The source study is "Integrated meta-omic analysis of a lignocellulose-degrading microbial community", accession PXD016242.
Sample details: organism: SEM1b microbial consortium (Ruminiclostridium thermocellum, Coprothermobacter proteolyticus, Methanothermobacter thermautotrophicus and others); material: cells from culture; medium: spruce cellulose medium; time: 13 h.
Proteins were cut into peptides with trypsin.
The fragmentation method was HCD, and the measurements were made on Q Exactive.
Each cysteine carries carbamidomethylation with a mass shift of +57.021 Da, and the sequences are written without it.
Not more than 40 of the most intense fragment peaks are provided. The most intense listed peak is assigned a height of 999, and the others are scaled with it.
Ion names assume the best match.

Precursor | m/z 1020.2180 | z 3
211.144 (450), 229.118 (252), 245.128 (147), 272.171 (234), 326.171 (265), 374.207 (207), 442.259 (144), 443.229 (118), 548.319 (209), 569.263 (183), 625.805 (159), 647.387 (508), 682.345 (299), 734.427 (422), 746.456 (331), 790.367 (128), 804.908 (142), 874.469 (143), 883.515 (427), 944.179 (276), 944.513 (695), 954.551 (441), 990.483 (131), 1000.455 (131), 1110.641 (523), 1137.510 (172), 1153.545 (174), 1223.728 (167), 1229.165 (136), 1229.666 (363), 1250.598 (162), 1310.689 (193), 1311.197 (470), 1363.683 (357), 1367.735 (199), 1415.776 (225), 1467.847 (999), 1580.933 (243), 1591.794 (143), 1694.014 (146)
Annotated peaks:
272.171  y(2) +PR
548.319  y(4) +YI
647.387  y(5) +V
746.456  y(6) +V
883.515  y(7) +H
442.259  y(7)^2
954.551  y(8) +A
1110.641  y(10) +GV
1223.728  y(11) +I
1467.847  y(13) +PF
734.427  y(13)^2
1580.933  y(14) +L
1694.014  y(15) +L
1229.165  y(21)^2
1310.689  y(22)^2 +Y
1415.776  y(24)^2 +PI
944.179  y(24)^3
229.118  b(2) +DI
326.171  b(3) +P
1591.794  b(13)
211.144  IP internal
245.128  PF internal
374.207  PIY internal
944.513  y(24)^3 isotope
1229.666  y(21)^2 isotope
1311.197  y(22)^2 isotope
Top candidate: DIPIYSICEHHLLPFIGVAHVVYIPR, probability 99%
Cleavages seen: 15 of 25
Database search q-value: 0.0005
Neutral mass: 3057.632 Da
Residues whose order the peaks leave open: D1-I2, S6-H11, P14-F15, G17-V18, Y23-I24, P25-R26